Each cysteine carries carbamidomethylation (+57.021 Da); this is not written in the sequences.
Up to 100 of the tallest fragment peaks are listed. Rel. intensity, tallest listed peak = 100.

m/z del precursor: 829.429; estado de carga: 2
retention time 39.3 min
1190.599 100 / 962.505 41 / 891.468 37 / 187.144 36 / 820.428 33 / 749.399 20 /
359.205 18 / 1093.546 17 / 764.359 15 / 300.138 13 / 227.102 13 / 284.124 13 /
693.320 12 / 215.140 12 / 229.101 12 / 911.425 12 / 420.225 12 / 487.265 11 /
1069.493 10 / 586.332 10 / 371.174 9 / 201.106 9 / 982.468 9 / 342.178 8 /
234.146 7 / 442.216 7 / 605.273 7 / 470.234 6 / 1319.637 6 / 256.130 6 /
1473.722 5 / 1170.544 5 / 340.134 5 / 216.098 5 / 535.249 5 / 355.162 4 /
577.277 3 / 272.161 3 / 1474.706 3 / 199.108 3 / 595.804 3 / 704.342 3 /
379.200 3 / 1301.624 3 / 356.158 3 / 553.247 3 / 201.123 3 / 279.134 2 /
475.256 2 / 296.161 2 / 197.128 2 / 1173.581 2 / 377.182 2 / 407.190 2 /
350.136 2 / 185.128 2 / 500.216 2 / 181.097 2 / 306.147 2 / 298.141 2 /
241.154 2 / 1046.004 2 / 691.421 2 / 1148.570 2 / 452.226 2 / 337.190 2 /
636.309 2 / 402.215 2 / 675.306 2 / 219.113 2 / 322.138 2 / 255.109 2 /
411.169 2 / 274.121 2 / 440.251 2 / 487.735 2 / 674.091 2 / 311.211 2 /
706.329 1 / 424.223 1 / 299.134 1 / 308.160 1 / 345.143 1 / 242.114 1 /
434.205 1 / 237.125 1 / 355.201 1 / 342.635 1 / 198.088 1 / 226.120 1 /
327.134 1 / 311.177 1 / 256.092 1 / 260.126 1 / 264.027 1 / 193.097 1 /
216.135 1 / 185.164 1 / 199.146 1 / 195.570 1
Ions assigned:
- b2, 185.13
- int. PE-CO, 199.11
- int. PM-CO, 201.11
- int. QP, 226.12
- int. PE, 227.10
- int. PM, 229.10
- int. MAA, 274.12
- int. GPE, 284.12
- int. PMA, 300.14
- int. AAY, 306.15
- y3-NH3, 342.18
- y3, 359.21
- int. PMAA, 371.17
- int. AAAY, 377.18
- y4-NH3, 470.23
- y4, 487.27
- y5, 586.33
- y11++, 595.80
- int. PMAAAY, 605.27
- y6, 749.40
- y7, 820.43
- y8, 891.47
- y9, 962.51
- y10, 1093.55
- y11-NH3, 1173.58
- y11, 1190.60
- y12-H2O, 1301.62
- y12, 1319.64
- y14, 1473.72
Assignment: ALGPEPMAAAYVQPSR
Confidence: fairly high, 90%
Runners-up: n/a
Modifications: none
Chemical formula: C73H116N20O22S
Monoisotopic mass: 1656.8294 Da
Intensity explained: 61%
Bonds covered: 11 of 15
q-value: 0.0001
Order not fixed by the main ion series: A1-L2, G3-P4, P14-R16

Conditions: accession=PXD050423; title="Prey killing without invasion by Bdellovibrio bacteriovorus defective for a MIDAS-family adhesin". Sample conditions: organism: Escherichia coli prey with Bdellovibrio bacteriovorus predator; strain: B. bacteriovorus HD100 Δbd0875 on E. coli S17-1; material: empty bdelloplasts enriched by Percoll gradient; genotype: predator deletion of bd0875 (MIDAS adhesin). Enzymatic digestion was performed using trypsin. Fragmentation by HCD; spectra measured on Q Exactive.